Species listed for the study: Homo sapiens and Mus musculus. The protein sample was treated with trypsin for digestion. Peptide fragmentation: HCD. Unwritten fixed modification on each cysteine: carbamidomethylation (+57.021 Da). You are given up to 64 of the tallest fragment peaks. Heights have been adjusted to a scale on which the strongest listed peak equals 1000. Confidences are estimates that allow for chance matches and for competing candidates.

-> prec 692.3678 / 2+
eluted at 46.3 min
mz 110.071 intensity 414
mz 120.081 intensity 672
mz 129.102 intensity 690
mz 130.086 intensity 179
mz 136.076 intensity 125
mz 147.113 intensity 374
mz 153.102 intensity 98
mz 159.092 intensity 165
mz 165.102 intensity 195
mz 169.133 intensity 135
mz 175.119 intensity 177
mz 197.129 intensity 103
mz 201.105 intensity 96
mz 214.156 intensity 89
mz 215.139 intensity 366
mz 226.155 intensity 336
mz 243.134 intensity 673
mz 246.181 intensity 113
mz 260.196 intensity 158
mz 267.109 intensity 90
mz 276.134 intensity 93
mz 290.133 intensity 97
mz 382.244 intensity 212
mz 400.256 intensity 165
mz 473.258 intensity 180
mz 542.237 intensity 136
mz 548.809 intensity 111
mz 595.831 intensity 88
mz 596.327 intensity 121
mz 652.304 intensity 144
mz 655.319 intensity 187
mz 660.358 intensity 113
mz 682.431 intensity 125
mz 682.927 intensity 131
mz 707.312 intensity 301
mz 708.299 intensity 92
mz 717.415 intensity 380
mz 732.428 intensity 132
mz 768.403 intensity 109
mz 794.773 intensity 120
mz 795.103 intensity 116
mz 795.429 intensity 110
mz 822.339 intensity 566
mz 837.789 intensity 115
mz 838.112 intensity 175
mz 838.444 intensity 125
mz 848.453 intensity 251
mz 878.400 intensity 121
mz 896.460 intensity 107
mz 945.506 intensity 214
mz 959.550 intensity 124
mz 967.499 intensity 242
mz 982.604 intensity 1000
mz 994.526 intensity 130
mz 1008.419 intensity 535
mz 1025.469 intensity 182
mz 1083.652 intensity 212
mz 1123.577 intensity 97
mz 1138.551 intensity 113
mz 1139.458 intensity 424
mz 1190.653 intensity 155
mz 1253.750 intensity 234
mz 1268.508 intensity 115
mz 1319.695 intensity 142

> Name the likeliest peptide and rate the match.
DTAHNLPEFIVK
Match confidence: secure
Competing matches: -

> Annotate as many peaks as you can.
y1 147.11, y2 246.18, y6 732.43, y8 959.55, y9++ 548.81, b6 652.30, b8 878.40, b9 1025.47, b10 1138.55, y1-H2O 129.10, y1-NH3 130.09, imm(H) 110.07, imm(F) 120.08

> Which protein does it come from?
Plexin-B2 (Plxnb2, B2RXS4, Mus musculus), residues 1169 to 1180; it is shared, with other genes numbering 1.

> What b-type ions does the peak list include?
b6, b8, b9 and b10.

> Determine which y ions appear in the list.
y1, y2, y6, y8 and y9.